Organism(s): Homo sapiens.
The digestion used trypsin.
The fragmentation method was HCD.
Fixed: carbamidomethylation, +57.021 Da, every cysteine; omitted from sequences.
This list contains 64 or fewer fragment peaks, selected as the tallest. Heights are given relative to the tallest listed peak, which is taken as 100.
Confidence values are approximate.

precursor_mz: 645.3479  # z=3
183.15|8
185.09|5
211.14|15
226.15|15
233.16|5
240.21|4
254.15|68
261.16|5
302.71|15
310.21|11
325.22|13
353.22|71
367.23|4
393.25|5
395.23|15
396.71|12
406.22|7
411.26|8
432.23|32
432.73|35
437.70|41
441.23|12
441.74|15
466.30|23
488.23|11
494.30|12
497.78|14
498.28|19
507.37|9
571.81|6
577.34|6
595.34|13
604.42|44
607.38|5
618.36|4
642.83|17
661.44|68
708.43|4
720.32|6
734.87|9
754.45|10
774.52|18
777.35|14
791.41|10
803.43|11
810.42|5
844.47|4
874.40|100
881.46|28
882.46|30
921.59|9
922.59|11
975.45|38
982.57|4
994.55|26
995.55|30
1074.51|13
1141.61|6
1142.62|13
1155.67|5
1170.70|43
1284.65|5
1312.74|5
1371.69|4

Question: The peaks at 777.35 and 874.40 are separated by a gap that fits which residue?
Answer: Gap 97.05: proline (P), residue mass 97.05.

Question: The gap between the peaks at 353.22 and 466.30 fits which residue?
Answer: Gap: 113.08 | Match: leucine or isoleucine (L/I) | Residue mass: 113.08

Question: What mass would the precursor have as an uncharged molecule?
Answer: Using (m/z − 1.00728) × 3, the mass is 1933.022 Da.

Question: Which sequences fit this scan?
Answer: (carb)-PLVLPSPLVTPGSNSQER (99%)

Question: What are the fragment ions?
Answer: 874.40 y8, 353.22 b3, 254.15 b2, 437.70 y8^2, 975.45 y9, 466.30 b4, 642.83 y12^2, 211.14 int LP, 395.23 int LPSP, 226.15 a2, 777.35 y7, 1074.51 y10, 595.34 int PSPLVT, 325.22 a3, 494.30 int PSPLV, 310.21 int VLP, 488.23 y9^2, 791.41 y15^2, 734.87 y14^2, 411.26 int PLVT, 183.15 int LP-CO, 720.32 y6, 1284.65 y12, 185.09 int PS

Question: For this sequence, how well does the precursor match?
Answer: Calculated m/z 645.3496 implies an error of -2.6 ppm.